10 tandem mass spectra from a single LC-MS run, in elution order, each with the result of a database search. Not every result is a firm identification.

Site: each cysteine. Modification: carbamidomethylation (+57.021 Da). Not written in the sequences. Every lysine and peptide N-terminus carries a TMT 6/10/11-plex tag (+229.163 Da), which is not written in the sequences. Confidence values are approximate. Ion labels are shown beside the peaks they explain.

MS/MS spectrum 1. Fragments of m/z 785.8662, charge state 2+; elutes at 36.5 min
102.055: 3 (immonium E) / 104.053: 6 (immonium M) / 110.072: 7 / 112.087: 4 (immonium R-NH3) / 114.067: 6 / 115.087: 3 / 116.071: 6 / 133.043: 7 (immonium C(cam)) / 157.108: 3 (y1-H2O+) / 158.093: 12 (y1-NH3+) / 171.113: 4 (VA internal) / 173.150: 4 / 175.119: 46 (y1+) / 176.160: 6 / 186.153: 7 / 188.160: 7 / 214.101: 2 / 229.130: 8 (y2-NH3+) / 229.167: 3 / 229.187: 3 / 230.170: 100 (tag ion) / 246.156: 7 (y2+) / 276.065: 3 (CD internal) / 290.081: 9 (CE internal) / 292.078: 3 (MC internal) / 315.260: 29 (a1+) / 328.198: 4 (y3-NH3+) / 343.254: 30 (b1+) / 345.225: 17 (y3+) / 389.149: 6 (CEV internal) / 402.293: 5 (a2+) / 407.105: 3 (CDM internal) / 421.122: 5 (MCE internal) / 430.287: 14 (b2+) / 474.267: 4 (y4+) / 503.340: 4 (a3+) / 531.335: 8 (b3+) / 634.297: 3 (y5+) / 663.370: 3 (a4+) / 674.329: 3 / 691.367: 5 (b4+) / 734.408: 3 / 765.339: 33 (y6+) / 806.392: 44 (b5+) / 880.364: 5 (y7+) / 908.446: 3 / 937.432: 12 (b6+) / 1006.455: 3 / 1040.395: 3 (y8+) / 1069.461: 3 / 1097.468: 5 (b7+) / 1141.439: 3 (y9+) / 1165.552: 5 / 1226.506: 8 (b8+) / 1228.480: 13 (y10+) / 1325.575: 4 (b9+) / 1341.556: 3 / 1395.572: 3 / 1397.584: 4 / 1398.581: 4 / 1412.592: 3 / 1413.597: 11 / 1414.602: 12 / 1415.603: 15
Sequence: LSTCDMCEVAR
Est. probability: 99%
Competing matches: none
Chemical formula: C59[13C]4H108N17[15N]O22S3 | Cleavages seen: 10 of 10 | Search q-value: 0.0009 | Protein match: AMP deaminase 1 (Ampd1, Q3V1D3) | Protein's organism: Mus musculus | Precursor neutral mass: 1569.718 Da | Residues whose order the peaks leave open: none

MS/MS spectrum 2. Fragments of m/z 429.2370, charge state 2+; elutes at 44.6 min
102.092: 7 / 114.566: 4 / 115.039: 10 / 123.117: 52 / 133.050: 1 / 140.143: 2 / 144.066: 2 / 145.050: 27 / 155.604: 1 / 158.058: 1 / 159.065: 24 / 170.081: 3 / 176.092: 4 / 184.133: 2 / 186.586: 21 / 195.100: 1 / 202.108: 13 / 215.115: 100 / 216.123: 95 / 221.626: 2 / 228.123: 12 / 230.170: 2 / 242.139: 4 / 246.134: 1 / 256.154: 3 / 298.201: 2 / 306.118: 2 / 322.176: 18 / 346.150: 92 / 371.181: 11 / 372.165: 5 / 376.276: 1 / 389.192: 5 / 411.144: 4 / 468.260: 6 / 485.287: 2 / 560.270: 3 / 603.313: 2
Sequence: unidentified
Precursor neutral mass: 856.459 Da

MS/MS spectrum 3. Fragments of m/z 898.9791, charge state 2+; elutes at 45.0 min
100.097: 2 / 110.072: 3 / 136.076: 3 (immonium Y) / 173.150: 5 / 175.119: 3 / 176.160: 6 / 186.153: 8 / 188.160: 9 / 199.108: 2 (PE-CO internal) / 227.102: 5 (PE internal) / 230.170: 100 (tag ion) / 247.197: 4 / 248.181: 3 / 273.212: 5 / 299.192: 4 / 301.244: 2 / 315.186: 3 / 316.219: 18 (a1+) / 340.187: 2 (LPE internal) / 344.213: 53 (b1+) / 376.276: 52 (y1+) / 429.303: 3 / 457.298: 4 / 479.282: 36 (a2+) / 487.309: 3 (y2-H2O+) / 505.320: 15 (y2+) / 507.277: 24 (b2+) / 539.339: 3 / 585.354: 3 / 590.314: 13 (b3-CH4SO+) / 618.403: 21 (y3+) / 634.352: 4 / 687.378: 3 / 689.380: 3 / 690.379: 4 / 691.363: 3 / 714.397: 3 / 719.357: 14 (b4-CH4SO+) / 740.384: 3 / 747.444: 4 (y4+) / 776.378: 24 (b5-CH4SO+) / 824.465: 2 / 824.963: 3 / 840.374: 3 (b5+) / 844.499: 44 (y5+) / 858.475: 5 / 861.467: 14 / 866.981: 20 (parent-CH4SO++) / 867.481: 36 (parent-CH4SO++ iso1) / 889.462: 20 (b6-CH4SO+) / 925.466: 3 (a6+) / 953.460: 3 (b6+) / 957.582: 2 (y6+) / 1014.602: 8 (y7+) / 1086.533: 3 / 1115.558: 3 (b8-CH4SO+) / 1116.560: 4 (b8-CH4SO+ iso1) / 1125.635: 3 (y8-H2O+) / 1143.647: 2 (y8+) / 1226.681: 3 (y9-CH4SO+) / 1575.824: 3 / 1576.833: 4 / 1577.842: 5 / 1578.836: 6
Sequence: NYM[+15.9949]EGLPELEK
Est. probability: 99%
Competing matches: none
Chemical formula: C74[13C]8H131N15[15N]2O25S | Cleavages seen: 10 of 10 | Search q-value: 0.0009 | Protein match: Mitogen-activated protein kinase 12 (Mapk12, O08911) | Protein's organism: Mus musculus | Precursor neutral mass: 1795.944 Da | Residues whose order the peaks leave open: none

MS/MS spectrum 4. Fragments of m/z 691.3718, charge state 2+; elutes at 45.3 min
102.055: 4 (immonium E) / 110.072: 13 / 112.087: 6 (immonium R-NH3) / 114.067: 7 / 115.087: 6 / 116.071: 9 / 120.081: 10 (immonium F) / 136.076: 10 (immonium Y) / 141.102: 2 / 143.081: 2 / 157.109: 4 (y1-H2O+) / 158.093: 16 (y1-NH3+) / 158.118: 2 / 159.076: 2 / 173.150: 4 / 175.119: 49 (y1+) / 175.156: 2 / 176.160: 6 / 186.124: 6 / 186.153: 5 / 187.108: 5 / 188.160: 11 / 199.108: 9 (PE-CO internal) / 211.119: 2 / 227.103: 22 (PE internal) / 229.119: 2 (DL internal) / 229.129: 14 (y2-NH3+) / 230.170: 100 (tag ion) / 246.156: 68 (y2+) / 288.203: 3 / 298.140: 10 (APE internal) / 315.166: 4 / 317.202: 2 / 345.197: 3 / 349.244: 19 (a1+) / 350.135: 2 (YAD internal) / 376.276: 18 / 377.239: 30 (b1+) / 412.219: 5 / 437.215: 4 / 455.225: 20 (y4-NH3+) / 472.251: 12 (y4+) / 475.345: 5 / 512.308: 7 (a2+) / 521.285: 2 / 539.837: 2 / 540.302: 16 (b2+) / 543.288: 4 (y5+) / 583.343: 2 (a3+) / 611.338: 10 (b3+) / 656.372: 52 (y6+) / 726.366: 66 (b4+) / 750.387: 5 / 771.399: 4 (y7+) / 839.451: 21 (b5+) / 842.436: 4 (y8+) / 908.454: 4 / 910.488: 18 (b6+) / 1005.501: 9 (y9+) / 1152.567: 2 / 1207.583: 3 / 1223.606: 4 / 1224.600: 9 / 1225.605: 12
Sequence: FYADLAPEAR
Est. probability: 99%
Competing matches: none
Chemical formula: C61[13C]4H97N14[15N]O18 | Cleavages seen: 8 of 9 | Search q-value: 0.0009 | Protein match: UDP-N-acetylhexosamine pyrophosphorylase-like protein 1 (Uap1l1, Q3TW96) | Protein's organism: Mus musculus | Precursor neutral mass: 1380.729 Da | Residues whose order the peaks leave open: P7-E8

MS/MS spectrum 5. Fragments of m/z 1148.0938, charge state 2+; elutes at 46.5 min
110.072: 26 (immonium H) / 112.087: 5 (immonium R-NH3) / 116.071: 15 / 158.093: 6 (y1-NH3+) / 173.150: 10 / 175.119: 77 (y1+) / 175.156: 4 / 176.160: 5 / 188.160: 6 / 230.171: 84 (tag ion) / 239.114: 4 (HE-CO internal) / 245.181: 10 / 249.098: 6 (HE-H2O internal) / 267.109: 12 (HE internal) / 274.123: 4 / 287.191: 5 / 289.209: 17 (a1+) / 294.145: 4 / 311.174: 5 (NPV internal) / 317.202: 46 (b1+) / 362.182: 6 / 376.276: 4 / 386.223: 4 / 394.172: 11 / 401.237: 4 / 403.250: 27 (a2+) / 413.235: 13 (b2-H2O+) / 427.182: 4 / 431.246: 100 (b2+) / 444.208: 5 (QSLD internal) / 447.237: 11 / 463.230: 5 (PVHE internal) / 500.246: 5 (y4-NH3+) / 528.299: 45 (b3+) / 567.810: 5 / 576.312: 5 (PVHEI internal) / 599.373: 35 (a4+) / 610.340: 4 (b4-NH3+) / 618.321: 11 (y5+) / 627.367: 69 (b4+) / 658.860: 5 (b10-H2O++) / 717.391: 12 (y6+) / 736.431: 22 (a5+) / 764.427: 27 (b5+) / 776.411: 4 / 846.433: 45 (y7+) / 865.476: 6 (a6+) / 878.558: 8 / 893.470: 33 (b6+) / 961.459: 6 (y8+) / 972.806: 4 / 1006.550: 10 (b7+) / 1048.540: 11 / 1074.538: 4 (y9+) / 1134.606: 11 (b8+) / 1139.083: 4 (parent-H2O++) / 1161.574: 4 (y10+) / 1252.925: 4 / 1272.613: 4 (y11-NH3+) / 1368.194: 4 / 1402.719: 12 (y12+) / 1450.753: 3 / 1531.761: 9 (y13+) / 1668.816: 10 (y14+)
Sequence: SNPVHEIQSLDEVTNLDR
Est. probability: 99%
Competing matches: none
Chemical formula: C94[13C]4H160N27[15N]O35 | Cleavages seen: 14 of 17 | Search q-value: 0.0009 | Protein match: Endoplasmic reticulum resident protein 44 (Erp44, Q9D1Q6) | Protein's organism: Mus musculus | Precursor neutral mass: 2294.173 Da | Residues whose order the peaks leave open: T14-D17

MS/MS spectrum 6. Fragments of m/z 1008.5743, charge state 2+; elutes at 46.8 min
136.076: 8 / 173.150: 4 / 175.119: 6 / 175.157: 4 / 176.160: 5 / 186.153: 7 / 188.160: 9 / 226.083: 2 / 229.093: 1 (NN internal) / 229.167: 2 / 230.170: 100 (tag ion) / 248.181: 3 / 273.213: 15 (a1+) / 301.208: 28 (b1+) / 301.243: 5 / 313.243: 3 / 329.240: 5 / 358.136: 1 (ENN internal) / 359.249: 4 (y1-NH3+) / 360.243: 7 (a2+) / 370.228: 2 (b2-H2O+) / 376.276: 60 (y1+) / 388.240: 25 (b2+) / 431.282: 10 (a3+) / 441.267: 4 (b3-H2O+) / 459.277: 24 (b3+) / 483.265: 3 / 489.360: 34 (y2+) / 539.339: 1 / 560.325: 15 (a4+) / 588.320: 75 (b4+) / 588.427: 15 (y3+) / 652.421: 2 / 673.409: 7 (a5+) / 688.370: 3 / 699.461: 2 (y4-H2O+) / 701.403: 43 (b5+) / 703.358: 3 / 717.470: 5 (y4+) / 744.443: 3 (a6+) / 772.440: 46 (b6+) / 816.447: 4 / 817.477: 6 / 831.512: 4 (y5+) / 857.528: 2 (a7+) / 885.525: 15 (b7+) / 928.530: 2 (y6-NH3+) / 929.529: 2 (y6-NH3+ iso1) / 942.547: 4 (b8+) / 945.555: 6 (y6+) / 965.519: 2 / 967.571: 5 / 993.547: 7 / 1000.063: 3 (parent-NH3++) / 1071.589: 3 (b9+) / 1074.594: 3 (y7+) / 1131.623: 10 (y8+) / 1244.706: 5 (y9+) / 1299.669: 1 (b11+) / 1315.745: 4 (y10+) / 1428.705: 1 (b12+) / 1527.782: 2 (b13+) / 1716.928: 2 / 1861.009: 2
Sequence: ASAELALGENNEVLK
Est. probability: 99%
Competing matches: none
Chemical formula: C82[13C]8H152N20[15N]2O29 | Cleavages seen: 14 of 14 | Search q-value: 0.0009 | Protein match: Aspartate aminotransferase, mitochondrial (Got2, P05202) | Protein's organism: Mus musculus | Precursor neutral mass: 2015.134 Da | Residues whose order the peaks leave open: none

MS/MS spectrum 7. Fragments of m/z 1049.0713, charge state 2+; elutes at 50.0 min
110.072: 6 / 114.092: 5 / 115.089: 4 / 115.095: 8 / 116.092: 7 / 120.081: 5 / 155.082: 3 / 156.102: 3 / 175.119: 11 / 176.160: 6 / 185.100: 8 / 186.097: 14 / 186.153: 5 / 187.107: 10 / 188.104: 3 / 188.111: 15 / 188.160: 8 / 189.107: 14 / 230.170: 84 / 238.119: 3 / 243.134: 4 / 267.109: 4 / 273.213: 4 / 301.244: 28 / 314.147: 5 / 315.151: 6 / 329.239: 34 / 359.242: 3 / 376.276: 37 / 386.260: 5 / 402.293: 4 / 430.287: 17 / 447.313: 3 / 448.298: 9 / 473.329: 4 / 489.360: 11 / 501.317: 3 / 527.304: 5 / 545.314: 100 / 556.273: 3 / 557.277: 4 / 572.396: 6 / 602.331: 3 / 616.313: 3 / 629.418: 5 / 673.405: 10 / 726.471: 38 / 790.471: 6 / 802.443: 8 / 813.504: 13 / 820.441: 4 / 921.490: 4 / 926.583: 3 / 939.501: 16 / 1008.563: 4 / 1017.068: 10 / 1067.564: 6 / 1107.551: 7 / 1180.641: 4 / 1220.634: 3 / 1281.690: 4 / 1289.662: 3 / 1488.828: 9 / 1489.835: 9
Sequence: unidentified
Precursor neutral mass: 2096.128 Da

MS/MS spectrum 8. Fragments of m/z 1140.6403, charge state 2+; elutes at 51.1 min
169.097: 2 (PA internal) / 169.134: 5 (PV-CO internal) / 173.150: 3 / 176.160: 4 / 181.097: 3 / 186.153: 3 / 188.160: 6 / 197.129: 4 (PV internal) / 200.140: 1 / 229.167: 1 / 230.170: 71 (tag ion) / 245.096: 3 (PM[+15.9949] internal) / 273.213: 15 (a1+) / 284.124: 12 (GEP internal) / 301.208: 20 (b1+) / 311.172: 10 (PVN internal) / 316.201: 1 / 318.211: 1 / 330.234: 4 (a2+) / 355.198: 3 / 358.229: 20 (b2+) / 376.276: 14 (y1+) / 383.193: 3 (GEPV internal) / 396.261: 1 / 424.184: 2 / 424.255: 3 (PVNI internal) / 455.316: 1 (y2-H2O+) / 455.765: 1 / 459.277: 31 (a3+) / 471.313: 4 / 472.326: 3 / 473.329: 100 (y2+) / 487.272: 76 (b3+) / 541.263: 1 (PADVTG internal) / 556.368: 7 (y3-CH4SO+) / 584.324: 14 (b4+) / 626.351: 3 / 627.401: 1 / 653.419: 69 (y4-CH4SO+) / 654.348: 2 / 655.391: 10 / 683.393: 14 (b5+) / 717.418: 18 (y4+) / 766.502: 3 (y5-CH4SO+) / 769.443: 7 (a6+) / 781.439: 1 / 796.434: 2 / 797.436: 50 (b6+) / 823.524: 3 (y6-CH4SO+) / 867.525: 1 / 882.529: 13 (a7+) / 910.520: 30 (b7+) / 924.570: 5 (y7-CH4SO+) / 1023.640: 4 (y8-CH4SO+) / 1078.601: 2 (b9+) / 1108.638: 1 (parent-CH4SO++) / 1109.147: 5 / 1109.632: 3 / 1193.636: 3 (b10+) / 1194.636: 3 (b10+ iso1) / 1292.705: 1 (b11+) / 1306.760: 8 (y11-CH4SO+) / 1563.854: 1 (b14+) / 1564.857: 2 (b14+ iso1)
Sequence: AGEPVNIPADVTGLPM[+15.9949]PK
Est. probability: 99%
Competing matches: none
Chemical formula: C96[13C]8H172N22[15N]2O30S | Cleavages seen: 13 of 17 | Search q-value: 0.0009 | Protein match: Titin (Ttn, A2ASS6) | Protein's organism: Mus musculus | Precursor neutral mass: 2279.266 Da | Residues whose order the peaks leave open: P8-A9, T12-L14, P15-M16

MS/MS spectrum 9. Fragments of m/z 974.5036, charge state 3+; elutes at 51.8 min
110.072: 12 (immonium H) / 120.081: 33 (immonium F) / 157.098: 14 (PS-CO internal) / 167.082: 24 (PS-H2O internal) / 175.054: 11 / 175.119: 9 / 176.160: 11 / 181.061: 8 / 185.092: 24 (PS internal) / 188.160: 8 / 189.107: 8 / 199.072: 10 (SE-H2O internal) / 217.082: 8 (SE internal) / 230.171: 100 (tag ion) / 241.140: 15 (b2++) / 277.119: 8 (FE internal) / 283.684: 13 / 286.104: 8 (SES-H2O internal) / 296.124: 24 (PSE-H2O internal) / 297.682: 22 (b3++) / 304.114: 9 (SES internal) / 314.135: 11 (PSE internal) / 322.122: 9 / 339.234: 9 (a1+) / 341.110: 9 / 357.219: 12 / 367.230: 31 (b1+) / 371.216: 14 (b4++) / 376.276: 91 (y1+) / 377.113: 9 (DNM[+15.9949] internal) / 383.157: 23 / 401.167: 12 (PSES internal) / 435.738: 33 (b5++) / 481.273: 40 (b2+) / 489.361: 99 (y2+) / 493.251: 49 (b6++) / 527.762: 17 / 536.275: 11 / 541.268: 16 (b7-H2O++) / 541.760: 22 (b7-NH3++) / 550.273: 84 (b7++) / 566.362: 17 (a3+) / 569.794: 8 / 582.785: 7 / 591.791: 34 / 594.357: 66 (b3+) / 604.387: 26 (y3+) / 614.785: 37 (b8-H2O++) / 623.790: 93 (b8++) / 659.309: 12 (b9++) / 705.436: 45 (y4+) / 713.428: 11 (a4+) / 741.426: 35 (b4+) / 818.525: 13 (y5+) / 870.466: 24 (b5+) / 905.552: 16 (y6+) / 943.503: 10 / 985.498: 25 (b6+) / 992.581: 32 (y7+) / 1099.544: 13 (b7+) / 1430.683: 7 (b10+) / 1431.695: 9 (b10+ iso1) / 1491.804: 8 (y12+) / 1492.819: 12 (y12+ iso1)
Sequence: HNLFEDNM[+15.9949]ALPSESVSSLTDLK
Est. probability: 99%
Competing matches: none
Chemical formula: C121[13C]8H207N29[15N]2O43S | Cleavages seen: 17 of 21 | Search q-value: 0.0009 | Protein match: Protein Niban 1 (Niban1, Q3UW53) | Protein's organism: Mus musculus | Precursor neutral mass: 2920.489 Da | Residues whose order the peaks leave open: P11-V15

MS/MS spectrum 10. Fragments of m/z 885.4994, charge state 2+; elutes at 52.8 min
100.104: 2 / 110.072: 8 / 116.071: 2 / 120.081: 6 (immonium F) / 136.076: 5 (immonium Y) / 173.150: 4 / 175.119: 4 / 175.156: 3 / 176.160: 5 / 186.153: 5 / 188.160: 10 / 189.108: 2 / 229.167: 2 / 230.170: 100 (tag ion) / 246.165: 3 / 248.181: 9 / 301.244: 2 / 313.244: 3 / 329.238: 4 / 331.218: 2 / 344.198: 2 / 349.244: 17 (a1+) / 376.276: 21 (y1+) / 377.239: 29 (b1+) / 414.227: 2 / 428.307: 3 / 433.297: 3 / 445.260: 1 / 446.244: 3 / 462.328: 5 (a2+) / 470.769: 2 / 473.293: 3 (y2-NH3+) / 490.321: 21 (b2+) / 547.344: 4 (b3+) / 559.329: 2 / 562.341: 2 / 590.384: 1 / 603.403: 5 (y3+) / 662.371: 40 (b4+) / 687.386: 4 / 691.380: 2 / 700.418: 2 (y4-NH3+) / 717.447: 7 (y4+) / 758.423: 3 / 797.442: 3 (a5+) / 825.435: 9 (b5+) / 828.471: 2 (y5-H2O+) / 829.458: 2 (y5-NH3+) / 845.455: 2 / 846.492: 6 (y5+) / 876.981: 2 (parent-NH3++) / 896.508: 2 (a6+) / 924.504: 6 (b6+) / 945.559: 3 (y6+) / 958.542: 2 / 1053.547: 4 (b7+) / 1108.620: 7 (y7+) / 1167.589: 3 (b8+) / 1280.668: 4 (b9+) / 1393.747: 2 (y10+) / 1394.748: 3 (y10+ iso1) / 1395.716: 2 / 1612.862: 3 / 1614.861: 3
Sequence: FLGDYVENLNK
Est. probability: 99%
Competing matches: none
Chemical formula: C76[13C]8H130N16[15N]2O23 | Cleavages seen: 10 of 10 | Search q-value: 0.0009 | Protein match: Intermembrane lipid transfer protein VPS13C (Vps13c, Q8BX70) | Protein's organism: Mus musculus | Precursor neutral mass: 1768.984 Da | Residues whose order the peaks leave open: none

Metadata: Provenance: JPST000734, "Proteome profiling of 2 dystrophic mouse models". Derived from Mus musculus. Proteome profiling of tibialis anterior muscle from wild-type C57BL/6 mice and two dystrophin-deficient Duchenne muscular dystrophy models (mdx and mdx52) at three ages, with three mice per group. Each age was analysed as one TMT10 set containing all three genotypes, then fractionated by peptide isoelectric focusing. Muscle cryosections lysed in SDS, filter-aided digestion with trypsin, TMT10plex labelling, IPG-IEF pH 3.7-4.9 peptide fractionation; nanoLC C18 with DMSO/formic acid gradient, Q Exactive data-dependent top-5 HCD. Sample details: strain: C57BL/6 background; material: tibialis anterior muscle; health: mixed: healthy and Duchenne muscular dystrophy models; time: 80 weeks of age; multiplexed genotypes: wild type, mdx, mdx52 (3 mice each); fraction: IEF fraction 37. The enzyme used for digestion was trypsin. The measurements used Q Exactive as the mass spectrometer and HCD for fragmentation.